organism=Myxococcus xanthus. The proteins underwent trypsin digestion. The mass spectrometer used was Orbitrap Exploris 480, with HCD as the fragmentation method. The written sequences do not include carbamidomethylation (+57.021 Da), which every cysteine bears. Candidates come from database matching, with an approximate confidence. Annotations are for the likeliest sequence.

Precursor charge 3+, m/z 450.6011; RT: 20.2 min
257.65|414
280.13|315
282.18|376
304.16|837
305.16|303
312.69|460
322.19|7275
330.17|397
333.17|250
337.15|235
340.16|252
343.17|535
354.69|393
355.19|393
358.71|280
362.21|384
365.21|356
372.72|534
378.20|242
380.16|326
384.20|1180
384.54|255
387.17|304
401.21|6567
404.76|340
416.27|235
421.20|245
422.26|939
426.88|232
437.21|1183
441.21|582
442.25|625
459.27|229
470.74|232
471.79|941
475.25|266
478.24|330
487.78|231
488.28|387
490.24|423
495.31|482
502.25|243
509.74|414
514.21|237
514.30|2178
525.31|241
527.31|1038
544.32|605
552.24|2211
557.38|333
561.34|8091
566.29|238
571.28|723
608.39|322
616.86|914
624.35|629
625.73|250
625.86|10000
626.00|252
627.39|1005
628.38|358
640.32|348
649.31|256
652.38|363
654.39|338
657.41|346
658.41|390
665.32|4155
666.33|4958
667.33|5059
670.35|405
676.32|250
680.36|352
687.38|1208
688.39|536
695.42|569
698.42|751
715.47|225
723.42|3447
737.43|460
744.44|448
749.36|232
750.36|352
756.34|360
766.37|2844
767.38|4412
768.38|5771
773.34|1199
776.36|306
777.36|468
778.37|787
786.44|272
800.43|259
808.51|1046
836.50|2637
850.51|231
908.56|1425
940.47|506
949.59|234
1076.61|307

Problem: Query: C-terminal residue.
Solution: R (arginine).

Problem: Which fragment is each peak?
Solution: 304.16 (y2), 401.21 (y3), 514.30 (y4), 257.65 (y4^2+), 698.42 (y6), 908.56 (y8), 561.34 (y10^2+), 625.86 (y11^2+), 652.38 (b6), 723.42 (b7), 362.21 (b7^2+), 836.50 (b8), 949.59 (b9), 616.86 (y11-H2O^2+), 695.42 (a7), 808.51 (a8), 282.18 (internal PIA), 343.17 (internal EGR)

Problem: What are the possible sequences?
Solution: {"VEGRPIAILPER": "99%"}